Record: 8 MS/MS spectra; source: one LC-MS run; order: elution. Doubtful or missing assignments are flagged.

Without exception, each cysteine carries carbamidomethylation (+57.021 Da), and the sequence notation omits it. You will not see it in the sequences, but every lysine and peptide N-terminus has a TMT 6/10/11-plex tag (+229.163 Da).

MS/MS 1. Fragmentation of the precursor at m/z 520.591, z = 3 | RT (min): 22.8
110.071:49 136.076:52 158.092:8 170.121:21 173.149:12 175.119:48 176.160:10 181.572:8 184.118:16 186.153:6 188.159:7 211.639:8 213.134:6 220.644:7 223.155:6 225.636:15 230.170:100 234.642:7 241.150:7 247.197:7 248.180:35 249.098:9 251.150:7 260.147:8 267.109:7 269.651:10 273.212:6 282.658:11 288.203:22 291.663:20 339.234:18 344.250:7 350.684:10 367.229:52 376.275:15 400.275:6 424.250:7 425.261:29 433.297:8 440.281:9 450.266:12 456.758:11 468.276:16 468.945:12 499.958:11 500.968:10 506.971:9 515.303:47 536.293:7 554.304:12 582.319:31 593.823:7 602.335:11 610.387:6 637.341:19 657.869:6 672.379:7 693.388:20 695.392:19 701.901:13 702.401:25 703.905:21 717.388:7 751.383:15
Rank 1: HTNYNM(+15.99)EHIR (confidence 0.99)
Formula: C63[13C]4H103N20[15N]O20S
Bonds covered: 7 of 9
Source protein: Alpha-actinin-1 (Actn1, Q7TPR4)
Protein positions: 705-714
Ion assignments: 175.12 -> y1; 288.20 -> y2; 425.26 -> y3; 213.13 -> y3 2+; 554.30 -> y4; 367.23 -> b1; 184.12 -> b1 2+; 468.28 -> b2; 234.64 -> b2 2+; 582.32 -> b3; 291.66 -> b3 2+; 158.09 -> y1-NH3; 536.29 -> y4-H2O; 637.34 -> y5-CH4SO; 751.38 -> y6-CH4SO; 450.27 -> b2-H2O; 225.64 -> b2-H2O 2+; 282.66 -> b3-H2O 2+; 339.23 -> a1; 440.28 -> a2; 223.16 -> int. HI-CO; 249.10 -> int. EH-H2O; 251.15 -> int. HI; 267.11 -> int. EH; 110.07 -> immonium H; 136.08 -> immonium Y; 230.17 -> intact tag

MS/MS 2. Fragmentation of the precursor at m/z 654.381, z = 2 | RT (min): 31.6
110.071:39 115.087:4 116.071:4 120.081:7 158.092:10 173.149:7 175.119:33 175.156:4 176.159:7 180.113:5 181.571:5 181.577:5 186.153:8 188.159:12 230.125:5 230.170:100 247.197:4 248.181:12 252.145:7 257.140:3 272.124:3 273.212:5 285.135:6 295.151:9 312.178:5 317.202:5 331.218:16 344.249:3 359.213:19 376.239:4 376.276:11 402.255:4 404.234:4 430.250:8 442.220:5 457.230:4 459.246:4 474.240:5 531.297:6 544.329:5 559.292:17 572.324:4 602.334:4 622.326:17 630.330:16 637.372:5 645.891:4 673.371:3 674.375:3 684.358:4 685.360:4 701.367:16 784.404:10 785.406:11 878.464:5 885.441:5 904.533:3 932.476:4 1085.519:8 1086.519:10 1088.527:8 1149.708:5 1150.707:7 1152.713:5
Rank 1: SSPAVSSSK (confidence 0.80)
Ion assignments: 376.28 -> y1; 637.37 -> y4; 904.53 -> y7; 317.20 -> b1; 404.23 -> b2; 572.32 -> b4; 376.24 -> a2; 544.33 -> a4; 230.17 -> intact tag

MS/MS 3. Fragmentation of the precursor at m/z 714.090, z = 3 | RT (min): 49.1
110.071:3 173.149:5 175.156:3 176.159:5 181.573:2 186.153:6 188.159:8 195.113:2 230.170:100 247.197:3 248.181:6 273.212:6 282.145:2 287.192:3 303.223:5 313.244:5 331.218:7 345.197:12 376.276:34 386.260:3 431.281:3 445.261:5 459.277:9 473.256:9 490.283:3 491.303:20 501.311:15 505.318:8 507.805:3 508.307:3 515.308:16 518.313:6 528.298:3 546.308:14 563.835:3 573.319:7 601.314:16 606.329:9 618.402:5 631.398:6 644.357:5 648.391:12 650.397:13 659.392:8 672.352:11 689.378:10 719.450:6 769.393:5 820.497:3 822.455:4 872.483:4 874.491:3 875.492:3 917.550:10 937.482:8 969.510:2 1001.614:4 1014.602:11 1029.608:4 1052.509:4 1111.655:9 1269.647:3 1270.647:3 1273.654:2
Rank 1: DQQAKPPPTTLEK (confidence 0.99)
Formula: C87[13C]12H165N20[15N]3O28
Bonds covered: 12 of 12
Source protein: Zinc transporter ZIP12 (Slc39a12, Q5FWH7)
Protein positions: 354-366
Ion assignments: 376.28 -> y1; 505.32 -> y2; 618.40 -> y3; 719.45 -> y4; 820.50 -> y5; 917.55 -> y6; 459.28 -> y6 2+; 1014.60 -> y7; 507.81 -> y7 2+; 1111.66 -> y8; 345.20 -> b1; 473.26 -> b2; 601.31 -> b3; 672.35 -> b4; 1029.61 -> b5; 515.31 -> b5 2+; 563.84 -> b6 2+; 874.49 -> b12-NH3 2+; 445.26 -> a2; 573.32 -> a3; 644.36 -> a4; 1001.61 -> a5; 230.17 -> intact tag; 508.31 -> y7 2+ iso1

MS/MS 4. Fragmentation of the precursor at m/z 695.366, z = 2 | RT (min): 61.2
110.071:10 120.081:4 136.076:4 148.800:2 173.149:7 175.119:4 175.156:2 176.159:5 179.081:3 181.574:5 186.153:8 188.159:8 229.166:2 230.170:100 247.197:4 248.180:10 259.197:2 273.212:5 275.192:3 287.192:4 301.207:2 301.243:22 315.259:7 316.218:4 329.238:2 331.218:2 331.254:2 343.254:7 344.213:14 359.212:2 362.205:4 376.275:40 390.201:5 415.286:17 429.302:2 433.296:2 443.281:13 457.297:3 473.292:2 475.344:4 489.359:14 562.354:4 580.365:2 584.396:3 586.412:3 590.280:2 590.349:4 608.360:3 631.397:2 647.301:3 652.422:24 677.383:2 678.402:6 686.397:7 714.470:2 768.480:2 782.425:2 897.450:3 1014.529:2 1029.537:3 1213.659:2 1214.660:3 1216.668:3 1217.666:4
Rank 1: CAEGYGFK (confidence 0.90)
Formula: C57[13C]8H98N12[15N]2O17S
Bonds covered: 5 of 7
Source protein: Receptor-type tyrosine-protein phosphatase mu (Ptprm, P28828)
Protein positions: 894-901
Ion assignments: 376.28 -> y1; 580.37 -> y3; 390.20 -> b1; 590.28 -> b3; 647.30 -> b4; 562.35 -> y3-H2O; 362.21 -> a1; 120.08 -> immonium F; 136.08 -> immonium Y; 230.17 -> intact tag

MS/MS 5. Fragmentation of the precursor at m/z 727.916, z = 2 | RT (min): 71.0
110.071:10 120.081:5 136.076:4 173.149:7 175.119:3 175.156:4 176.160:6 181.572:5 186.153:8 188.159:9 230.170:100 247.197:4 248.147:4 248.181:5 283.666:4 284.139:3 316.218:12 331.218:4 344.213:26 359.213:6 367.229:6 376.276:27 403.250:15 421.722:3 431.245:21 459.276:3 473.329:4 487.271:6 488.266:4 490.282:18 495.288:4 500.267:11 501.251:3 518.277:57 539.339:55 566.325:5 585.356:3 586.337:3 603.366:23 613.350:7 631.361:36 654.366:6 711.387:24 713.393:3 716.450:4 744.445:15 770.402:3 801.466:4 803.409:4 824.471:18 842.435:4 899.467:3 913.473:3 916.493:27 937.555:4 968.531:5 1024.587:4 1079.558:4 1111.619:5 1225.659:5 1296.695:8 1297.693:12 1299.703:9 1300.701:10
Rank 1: NSSIIGDYK (confidence 0.99)
Formula: C59[13C]8H109N13[15N]2O20
Bonds covered: 8 of 8
Source protein: Rab GTPase-activating protein 1 (Rabgap1, A2AWA9)
Protein positions: 925-933
Ion assignments: 376.28 -> y1; 539.34 -> y2; 654.37 -> y3; 711.39 -> y4; 824.47 -> y5; 937.56 -> y6; 1024.59 -> y7; 1111.62 -> y8; 344.21 -> b1; 431.25 -> b2; 518.28 -> b3; 631.36 -> b4; 744.45 -> b5; 801.47 -> b6; 916.49 -> b7; 1079.56 -> b8; 500.27 -> b3-H2O; 501.25 -> b3-NH3; 613.35 -> b4-H2O; 899.47 -> b7-NH3; 316.22 -> a1; 403.25 -> a2; 490.28 -> a3; 603.37 -> a4; 716.45 -> a5; 136.08 -> immonium Y; 230.17 -> intact tag

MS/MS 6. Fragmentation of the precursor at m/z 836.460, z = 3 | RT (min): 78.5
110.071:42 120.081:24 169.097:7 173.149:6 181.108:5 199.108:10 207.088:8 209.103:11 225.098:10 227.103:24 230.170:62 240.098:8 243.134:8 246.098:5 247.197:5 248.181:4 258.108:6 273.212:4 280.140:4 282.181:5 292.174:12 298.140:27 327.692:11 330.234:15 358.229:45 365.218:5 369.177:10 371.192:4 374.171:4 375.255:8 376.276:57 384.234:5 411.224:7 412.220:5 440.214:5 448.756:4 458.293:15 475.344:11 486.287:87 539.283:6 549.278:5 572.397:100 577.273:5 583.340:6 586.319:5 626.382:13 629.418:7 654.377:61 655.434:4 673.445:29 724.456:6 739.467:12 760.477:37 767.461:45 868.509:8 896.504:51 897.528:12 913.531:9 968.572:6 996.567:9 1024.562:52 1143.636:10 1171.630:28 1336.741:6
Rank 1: QQPALEQFPEAAAHSTPVK (confidence 0.99)
Formula: C107[13C]8H181N27[15N]2O33
Bonds covered: 15 of 18
Ion assignments: 376.28 -> y1; 475.34 -> y2; 572.40 -> y3; 673.45 -> y4; 760.48 -> y5; 897.53 -> y6; 968.57 -> y7; 1336.74 -> y11; 358.23 -> b1; 486.29 -> b2; 583.34 -> b3; 654.38 -> b4; 767.46 -> b5; 896.50 -> b6; 1024.56 -> b7; 1171.63 -> b8; 655.43 -> y4-H2O; 330.23 -> a1; 458.29 -> a2; 626.38 -> a4; 739.47 -> a5; 868.51 -> a6; 996.57 -> a7; 1143.64 -> a8; 169.10 -> int. PA; 181.11 -> int. AH-CO; 199.11 -> int. TP; 207.09 -> int. HS-H2O; 209.10 -> int. AH; 225.10 -> int. HS; 227.10 -> int. PE; 240.10 -> int. EQ-H2O; 243.13 -> int. LE; 258.11 -> int. EQ; 280.14 -> int. AAH; 282.18 -> int. PAL; 298.14 -> int. PEA; 369.18 -> int. PEAA; 371.19 -> int. LEQ; 374.17 -> int. FPE; 411.22 -> int. PALE; 440.21 -> int. PEAAA; 539.28 -> int. PALEQ; 577.27 -> int. PEAAAH; 110.07 -> immonium H; 120.08 -> immonium F; 230.17 -> intact tag

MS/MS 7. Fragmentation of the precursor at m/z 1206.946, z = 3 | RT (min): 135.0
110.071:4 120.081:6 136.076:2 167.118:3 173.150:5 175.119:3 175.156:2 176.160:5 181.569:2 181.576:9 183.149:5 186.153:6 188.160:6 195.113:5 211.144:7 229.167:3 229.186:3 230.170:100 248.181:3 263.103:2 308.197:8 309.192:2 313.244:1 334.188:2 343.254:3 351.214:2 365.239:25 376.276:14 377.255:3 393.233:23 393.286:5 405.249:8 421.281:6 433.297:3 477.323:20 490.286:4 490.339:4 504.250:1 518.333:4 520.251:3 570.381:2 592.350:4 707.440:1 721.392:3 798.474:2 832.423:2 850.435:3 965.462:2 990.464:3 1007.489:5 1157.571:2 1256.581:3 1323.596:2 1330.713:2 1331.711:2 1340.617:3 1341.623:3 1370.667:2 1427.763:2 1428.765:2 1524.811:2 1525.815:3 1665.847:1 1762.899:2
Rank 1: YPPPLIPPRGEVNAADAFDIGSFDEEDTK (confidence 0.90)
Formula: C158[13C]8H250N36[15N]2O52
Bonds covered: 9 of 28
Ion assignments: 376.28 -> y1; 477.32 -> y2; 592.35 -> y3; 721.39 -> y4; 850.44 -> y5; 965.46 -> y6; 1256.58 -> y9; 393.23 -> b1; 490.29 -> b2; 832.42 -> y5-H2O; 365.24 -> a1; 308.20 -> int. PPL; 351.21 -> int. PPR; 405.25 -> int. PPPL; 421.28 -> int. PPLI; 518.33 -> int. PPPLI; 120.08 -> immonium F; 136.08 -> immonium Y; 230.17 -> intact tag

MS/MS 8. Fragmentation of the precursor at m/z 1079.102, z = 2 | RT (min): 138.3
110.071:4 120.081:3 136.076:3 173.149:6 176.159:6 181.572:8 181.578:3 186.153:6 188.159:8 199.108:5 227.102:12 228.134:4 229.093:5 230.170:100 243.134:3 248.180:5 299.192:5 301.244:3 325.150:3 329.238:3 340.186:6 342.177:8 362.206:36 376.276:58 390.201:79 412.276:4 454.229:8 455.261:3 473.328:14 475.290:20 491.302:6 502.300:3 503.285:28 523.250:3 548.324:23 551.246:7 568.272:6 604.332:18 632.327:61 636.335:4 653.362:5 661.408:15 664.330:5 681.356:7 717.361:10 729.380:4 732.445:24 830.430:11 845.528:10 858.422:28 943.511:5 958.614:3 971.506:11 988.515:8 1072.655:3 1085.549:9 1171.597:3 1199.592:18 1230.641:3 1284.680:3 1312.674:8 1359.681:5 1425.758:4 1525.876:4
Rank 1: CIEPELNNLIALGDK (confidence 0.99)
Formula: C89[13C]8H163N21[15N]2O29S
Bonds covered: 14 of 14
Source protein: Exocyst complex component 1 (Exoc1, Q8R3S6)
Protein positions: 589-603
Ion assignments: 376.28 -> y1; 491.30 -> y2; 548.32 -> y3; 661.41 -> y4; 732.45 -> y5; 845.53 -> y6; 958.61 -> y7; 1072.66 -> y8; 1525.88 -> y12; 390.20 -> b1; 503.29 -> b2; 632.33 -> b3; 729.38 -> b4; 858.42 -> b5; 971.51 -> b6; 1085.55 -> b7; 1199.59 -> b8; 1312.67 -> b9; 1425.76 -> b10; 362.21 -> a1; 475.29 -> a2; 604.33 -> a3; 830.43 -> a5; 943.51 -> a6; 1171.60 -> a8; 1284.68 -> a9; 199.11 -> int. EP-CO; 227.10 -> int. EP; 228.13 -> int. LN; 229.09 -> int. NN; 243.13 -> int. IE; 340.19 -> int. IEP; 342.18 -> int. LNN; 454.23 -> int. PELN; 455.26 -> int. LNNL; 568.27 -> int. PELNN; 681.36 -> int. PELNNL; 230.17 -> intact tag

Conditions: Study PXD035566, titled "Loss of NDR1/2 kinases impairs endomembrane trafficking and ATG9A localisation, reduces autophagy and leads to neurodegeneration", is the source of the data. Species sampled: Mus musculus. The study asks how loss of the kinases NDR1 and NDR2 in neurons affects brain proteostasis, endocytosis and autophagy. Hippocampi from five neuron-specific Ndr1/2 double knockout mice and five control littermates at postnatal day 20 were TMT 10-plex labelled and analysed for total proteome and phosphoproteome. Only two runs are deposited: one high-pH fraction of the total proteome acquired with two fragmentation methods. Hippocampus lysis, trypsin digestion, TMT 10-plex labelling, pooling, C18 cleanup, sequential TiO2/Fe-NTA phosphoenrichment (flow-through for total proteome), high-pH reversed-phase fractionation; DDA on Orbitrap Eclipse with HCD MS2 or SPS MS3. The digesting enzyme was trypsin. The peptide ions were fragmented by HCD; the mass spectrometer was Orbitrap Eclipse.